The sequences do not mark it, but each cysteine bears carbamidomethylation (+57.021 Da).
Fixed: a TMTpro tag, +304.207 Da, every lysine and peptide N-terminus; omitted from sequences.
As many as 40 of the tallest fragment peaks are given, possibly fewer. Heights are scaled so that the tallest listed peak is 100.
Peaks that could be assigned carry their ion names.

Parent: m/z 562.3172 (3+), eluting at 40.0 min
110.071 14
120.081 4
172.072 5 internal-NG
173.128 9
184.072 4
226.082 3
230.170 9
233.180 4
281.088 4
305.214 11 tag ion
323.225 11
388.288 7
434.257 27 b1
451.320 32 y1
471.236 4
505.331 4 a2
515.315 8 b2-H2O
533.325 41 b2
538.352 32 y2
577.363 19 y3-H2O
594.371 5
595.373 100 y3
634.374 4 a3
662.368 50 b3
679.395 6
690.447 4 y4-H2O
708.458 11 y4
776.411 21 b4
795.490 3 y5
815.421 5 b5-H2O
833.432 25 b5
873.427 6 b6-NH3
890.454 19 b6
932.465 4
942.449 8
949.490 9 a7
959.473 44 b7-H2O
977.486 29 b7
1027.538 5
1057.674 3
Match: EVENGGSLGSK
ID confidence: 99%
Could also be: nothing close
Mods: only the fixed ones | Formula: C59[13C]14H123N15[15N]4O25 | Calculated mass: 1683.9289 Da | Share of listed intensity explained: 83% | Backbone bonds with an ion: 10 of 10 | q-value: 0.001 | Neutral mass: 1683.930 Da | Peptide ends: one end was not made by the enzyme | Order not fixed by the main ion series: none

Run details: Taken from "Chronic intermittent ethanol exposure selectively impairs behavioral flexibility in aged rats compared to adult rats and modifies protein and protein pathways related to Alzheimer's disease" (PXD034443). Sampled organism(s): Rattus norvegicus. Sample conditions: material: hippocampus; time: young adult (8 weeks old at start); tmt mix: ethanol gavage and water gavage rats; fraction: 19. Protein digestion was performed with trypsin. The spectra were recorded on Q Exactive HF.